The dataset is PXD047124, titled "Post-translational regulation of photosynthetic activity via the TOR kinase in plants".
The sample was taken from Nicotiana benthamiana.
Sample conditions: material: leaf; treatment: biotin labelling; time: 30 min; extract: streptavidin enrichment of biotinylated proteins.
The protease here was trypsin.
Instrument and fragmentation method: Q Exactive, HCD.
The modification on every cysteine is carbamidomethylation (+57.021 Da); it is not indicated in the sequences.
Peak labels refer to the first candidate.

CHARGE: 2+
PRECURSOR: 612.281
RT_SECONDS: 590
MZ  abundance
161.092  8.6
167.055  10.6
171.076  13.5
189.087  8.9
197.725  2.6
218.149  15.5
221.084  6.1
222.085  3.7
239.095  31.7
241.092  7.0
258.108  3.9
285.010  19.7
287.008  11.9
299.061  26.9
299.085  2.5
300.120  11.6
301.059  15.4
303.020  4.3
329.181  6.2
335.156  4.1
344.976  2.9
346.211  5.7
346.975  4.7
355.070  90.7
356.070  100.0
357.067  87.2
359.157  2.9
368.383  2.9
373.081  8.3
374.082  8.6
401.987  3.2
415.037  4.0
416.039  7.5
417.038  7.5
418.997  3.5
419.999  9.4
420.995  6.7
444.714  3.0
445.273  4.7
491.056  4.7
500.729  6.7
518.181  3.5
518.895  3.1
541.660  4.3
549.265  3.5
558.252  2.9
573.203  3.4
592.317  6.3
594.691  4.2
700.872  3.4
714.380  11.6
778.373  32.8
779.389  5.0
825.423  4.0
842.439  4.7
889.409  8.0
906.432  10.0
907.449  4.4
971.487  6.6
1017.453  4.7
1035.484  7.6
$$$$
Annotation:
161.09,a2
171.08,b2-H2O
189.09,b2
218.15,y2
300.12,b3-H2O
329.18,y3-NH3
346.21,y3
359.16,internal-TEQ
444.71,y8-H2O++
445.27,y4
592.32,y5
714.38,y7-CH4SO
778.37,y7
842.44,y8-CH4SO
889.41,y8-NH3
906.43,y8
1017.45,y9-H2O
1035.48,y9
Candidates:
- STEQGEM[Oxidation]VQAK	99%
Chemical formula: C48H82N14O21S
Cleavages seen: 7 of 10
Neutral mass: 1222.547 Da